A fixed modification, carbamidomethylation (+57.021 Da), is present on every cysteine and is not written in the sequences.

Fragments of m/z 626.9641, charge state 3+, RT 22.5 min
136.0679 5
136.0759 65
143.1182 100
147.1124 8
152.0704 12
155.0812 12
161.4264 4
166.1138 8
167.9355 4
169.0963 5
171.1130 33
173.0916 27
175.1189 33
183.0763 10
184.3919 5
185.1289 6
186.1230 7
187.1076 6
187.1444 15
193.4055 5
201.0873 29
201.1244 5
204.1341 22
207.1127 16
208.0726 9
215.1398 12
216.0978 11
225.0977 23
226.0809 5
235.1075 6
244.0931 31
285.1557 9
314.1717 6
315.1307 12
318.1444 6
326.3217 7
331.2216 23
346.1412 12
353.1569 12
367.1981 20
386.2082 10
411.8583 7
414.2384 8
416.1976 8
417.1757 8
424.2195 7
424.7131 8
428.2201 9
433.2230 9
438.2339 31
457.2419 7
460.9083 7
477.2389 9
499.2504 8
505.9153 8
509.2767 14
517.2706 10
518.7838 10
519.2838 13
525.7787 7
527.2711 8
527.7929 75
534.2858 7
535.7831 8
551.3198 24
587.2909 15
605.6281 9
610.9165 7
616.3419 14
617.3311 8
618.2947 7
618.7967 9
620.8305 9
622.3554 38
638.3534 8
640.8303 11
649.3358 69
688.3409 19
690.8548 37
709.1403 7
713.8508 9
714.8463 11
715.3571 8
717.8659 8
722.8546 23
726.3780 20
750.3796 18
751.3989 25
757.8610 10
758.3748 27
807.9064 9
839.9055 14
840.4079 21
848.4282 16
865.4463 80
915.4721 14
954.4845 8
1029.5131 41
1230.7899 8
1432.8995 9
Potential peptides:
- EAYAM[Oxidation]GADHGTLISDRR | 0.99
Mods: oxidation on M5 | Calculated mass: 1877.8690 Da | Precursor error: +0.8 ppm | Intensity explained: 37% | Backbone bonds with an ion: 8 of 16 | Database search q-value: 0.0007 | Protein: Electron transfer flavoprotein small subunit (ANACAC_01351, B0MCQ9) | Protein's organism: Anaerostipes caccae | Observed mass: 1877.870 Da
Fragment annotation:
136.0759 immonium Y
166.1138 y2++
173.0916 a2
175.1189 y1
183.0763 b2-H2O
201.0873 b2
244.0931 internal-GAD
331.2216 y2
346.1412 b3-H2O
417.1757 b4-H2O
505.9153 y14+++
518.7838 y9-H2O++
519.2838 y9-NH3++
527.7929 y9++
620.8305 y11++
640.8303 y12-NH3++
649.3358 y12++
690.8548 y13-CH4SO++
713.8508 y13-H2O++
722.8546 y13++
726.3780 y14-CH4SO++
758.3748 y14++
807.9064 y15-CH4SO++
839.9055 y15++
840.4079 y15++ M+1

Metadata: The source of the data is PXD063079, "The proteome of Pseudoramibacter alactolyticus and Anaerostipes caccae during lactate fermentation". The study's record names Anaerostipes caccae and Pseudoramibacter alactolyticus. Recorded for this sample: material: cells; time: mid-exponential phase. Enzymatic digestion was performed using trypsin. Instrument used: Q Exactive. Fragmentation used: HCD.